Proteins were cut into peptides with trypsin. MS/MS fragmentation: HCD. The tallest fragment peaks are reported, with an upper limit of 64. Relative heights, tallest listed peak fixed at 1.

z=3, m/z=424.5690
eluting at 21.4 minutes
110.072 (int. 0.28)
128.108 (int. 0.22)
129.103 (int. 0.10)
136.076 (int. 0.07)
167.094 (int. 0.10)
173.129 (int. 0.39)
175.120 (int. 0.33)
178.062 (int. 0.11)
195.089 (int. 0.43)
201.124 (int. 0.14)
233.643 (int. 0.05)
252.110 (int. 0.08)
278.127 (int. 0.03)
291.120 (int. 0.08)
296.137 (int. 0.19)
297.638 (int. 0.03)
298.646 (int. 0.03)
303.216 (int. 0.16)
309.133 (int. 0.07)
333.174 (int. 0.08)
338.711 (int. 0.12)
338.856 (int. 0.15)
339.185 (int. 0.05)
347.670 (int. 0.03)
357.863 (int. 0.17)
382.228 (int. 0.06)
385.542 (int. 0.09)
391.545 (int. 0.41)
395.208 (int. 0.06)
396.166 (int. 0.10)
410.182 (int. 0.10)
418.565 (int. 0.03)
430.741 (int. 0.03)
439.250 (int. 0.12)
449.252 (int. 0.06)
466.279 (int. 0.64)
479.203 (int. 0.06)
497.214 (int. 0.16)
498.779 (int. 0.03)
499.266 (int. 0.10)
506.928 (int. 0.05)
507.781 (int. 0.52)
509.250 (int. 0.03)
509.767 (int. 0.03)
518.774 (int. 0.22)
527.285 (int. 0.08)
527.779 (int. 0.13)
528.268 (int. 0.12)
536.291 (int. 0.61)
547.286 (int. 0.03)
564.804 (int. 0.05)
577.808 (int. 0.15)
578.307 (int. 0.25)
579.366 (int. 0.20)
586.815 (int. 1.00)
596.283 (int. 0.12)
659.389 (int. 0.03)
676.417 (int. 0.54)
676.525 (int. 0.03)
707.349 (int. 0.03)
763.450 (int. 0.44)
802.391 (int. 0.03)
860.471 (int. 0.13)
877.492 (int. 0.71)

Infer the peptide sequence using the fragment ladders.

The neutral mass is 1270.685 Da for the 3+ precursor at m/z 424.5690.

y series, C-terminal residue first, counted from water plus a proton (19.018):
y1 175.120: +156.102 = R
y2 303.216: +128.096 = K
y3 466.279: +163.063 = Y
y4 579.366: +113.087 = L/I
y5 676.417: +97.051 = P
y6 763.450: +87.033 = S
y7 877.492: +114.042 = N
Step from the last y ion to MH+: 394.20 = a gap of unknown composition

Start at 1.007 (a proton) and follow the b series from the N-terminus:
b2 201.124: +200.117 = a gap that fits L/I + S, or T + V (order open)
b4 395.208: +194.084 = a gap that fits G + H (order open)
b5 509.250: +114.042 = N
b6 596.283: +87.033 = S

Partial sequence: [200.117 Da][194.084 Da]NSPLYKR. L = Leu or Ile.

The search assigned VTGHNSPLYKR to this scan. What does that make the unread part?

200.117 = VT (calculated 200.116)
194.084 = GH (calculated 194.080)
The peptide's calculated mass is 1270.678 Da.

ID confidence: 99%
Assigned peaks: 110.072 = Imm-H, 136.076 = Imm-Y, 167.094 = int. GH-CO, 173.129 = a2+, 175.120 = y1+, 195.089 = int. GH, 201.124 = b2+, 233.643 = y3++, 252.110 = int. HN, 278.127 = int. TGH-H2O, 296.137 = int. TGH, 298.646 = b6++, 303.216 = y2+, 309.133 = int. GHN, 338.711 = y5++, 338.856 = y8+++, 357.863 = y9+++, 382.228 = y6++, 391.545 = y10+++, 395.208 = b4+, 396.166 = int. GHNS, 410.182 = int. TGHN, 418.565 = precursor-H2O+++, 430.741 = y7-NH3++, 439.250 = y7++, 449.252 = y3-NH3+, 466.279 = y3+, 498.779 = y8-H2O++, 499.266 = y8-NH3++, 507.781 = y8++, 509.250 = b5+, 527.285 = y9-H2O++, 527.779 = y9-NH3++, 536.291 = y9++, 577.808 = y10-H2O++, 578.307 = y10-NH3++, 579.366 = y4+, 586.815 = y10++, 596.283 = b6+, 659.389 = y5-NH3+, 676.417 = y5+, 763.450 = y6+, 860.471 = y7-NH3+, 877.492 = y7+